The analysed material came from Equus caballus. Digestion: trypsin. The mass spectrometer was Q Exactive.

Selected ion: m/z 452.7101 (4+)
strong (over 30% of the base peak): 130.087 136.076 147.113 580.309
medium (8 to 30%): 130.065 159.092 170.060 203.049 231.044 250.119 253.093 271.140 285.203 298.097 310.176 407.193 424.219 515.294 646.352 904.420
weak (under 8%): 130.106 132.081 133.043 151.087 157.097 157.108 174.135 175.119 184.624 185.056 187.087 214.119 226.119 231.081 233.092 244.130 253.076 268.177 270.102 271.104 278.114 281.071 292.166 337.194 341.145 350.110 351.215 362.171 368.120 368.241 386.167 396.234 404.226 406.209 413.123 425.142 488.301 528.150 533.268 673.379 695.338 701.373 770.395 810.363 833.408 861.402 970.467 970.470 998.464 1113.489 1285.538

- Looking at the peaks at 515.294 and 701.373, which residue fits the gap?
  That is a gap of 186.079, so it matches tryptophan (W) (residue mass 186.079).

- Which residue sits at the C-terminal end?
  It is lysine (K).

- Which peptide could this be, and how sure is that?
  #1 RKTEWC[Carbamidomethyl]HDN[Deamidated]GVNYK - near certain

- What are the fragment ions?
  y1-NH3 = 130.087 | imm. C(cam) = 133.043 | imm. Y = 136.076 | y1 = 147.113 | internal GV = 157.097 | imm. W = 159.092 | b3-H2O²⁺ = 184.624 | internal VN = 214.119 | internal NY-CO = 250.119 | internal HD = 253.093 | b2-NH3 = 268.177 | internal C[Carbamidomethyl]H-CO = 270.102 | internal GVN = 271.140 | internal NY = 278.114 | b2 = 285.203 | y2-H2O = 292.166 | internal C[Carbamidomethyl]H = 298.097 | y2 = 310.176 | internal HDN[Deamidated] = 368.120 | b3-H2O = 368.241 | internal N[Deamidated]GVN = 386.167 | y3-H2O = 406.209 | y3-NH3 = 407.193 | internal C[Carbamidomethyl]HD = 413.123 | y3 = 424.219 | internal HDN[Deamidated]G = 425.142 | b4 = 515.294 | internal C[Carbamidomethyl]HDN[Deamidated] = 528.150 | y5 = 580.309 | a5 = 673.379 | y6 = 695.338 | b5 = 701.373 | y7 = 810.363 | a6 = 833.408 | b6 = 861.402 | a7 = 970.467 | b7 = 998.464 | b8 = 1113.489 | b10 = 1285.538

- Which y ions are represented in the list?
  y1, y2, y3, y5, y6 and y7.

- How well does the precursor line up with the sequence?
  Calculation gives m/z 452.7100, hence an error of +0.3 ppm.

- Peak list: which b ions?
  b2, b4, b5, b6, b7, b8 and b10.